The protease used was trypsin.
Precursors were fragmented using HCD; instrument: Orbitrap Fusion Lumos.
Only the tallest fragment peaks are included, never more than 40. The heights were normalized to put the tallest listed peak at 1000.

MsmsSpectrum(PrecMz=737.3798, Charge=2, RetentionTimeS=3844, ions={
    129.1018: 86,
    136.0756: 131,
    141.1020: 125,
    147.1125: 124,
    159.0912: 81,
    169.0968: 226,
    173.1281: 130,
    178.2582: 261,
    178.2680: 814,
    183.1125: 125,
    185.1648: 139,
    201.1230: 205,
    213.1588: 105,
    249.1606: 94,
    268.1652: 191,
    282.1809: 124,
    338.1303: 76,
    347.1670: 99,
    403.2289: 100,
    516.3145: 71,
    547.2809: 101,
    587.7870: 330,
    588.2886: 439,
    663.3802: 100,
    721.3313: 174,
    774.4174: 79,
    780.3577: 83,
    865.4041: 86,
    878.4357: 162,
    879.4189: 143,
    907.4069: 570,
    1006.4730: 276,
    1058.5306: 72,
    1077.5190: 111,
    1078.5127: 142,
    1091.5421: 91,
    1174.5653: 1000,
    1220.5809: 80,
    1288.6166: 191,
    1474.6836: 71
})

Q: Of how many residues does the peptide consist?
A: 13 residues in total.

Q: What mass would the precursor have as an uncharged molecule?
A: (m/z − 1.00728) × 2 = 1472.745 Da.

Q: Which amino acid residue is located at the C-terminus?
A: Aspartate, written D.

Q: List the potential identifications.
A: ISVPAVWC[Propionamide]TVGRD [strong]

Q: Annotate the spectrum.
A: 347.17 -> y3+; 547.28 -> y5+; 721.33 -> y6+; 907.41 -> y7+; 1006.47 -> y8+; 1077.52 -> y9+; 1174.57 -> y10+; 587.79 -> y10++; 201.12 -> b2+; 183.11 -> b2-H2O+; 282.18 -> b3-H2O+; 173.13 -> a2+; 141.10 -> int PA-CO; 169.10 -> int PA; 268.17 -> int VPA; 159.09 -> Imm-W; 588.29 -> y10++ isotope

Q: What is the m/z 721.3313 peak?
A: The peak at m/z 721.3313 is y6+: the last 6 residues (CTVGRD), charge 1+.

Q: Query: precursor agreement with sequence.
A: Calculated m/z: 737.3796; error: +0.3 ppm.

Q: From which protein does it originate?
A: N-terminal EF-hand calcium-binding protein 2 (NECAB2, A0A2I3LJM5, Papio anubis), residues 374 to 386.

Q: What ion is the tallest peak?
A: m/z 1174.5653 is labelled y10+, which refers to the last 10 residues (PAVWCTVGRD), charge 1+.